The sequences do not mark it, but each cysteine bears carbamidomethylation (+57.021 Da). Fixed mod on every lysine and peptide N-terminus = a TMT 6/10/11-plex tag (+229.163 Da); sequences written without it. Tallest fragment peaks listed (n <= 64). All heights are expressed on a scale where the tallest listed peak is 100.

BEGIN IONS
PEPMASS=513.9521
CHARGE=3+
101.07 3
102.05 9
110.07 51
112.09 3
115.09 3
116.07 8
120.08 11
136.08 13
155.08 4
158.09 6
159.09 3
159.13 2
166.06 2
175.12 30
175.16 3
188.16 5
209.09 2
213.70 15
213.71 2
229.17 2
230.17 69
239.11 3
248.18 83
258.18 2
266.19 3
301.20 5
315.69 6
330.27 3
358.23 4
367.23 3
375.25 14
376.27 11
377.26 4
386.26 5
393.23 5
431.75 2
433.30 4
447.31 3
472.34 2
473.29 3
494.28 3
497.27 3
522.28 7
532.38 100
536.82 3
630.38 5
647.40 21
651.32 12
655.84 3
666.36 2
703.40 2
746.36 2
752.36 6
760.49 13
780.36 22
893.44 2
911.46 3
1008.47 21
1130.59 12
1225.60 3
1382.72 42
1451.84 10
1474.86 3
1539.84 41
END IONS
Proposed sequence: EYEEIDKR (prob. 65%); alternatively YEEEIDKR (prob. 30%)
Two adjacent residues could be the other way round.
Precursor neutral mass: 1538.834 Da
Interpreted peaks for the first candidate: 532.38 (y2); 230.17 (tag ion); 1539.84 (precursor); 175.12 (y1); 780.36 (b4); 647.40 (y3); 1008.47 (b6); 136.08 (Imm-Y); 760.49 (y4); 651.32 (b3); 102.05 (Imm-E); 522.28 (b2); 752.36 (a4); 158.09 (y1-17); 315.69 (y3-17^2); 630.38 (y3-17); 112.09 (Imm-R-17); 494.28 (a2); 258.18 (y2-17^2); 893.44 (b5)

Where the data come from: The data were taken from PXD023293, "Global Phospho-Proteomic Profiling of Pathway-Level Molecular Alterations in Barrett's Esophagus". The origin of the sample is Homo sapiens. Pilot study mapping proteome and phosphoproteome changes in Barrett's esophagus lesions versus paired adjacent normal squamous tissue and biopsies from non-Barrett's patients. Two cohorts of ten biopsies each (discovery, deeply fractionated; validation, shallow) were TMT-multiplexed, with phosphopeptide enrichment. Recorded for this sample: material: esophageal biopsy; multiplexed: Barrett's esophagus, paired adjacent normal and non-Barrett's control biopsies. Digestion protease: trypsin. The mass spectrometer was Q Exactive HF-X. Note that fragments of known charge are reported as if singly charged.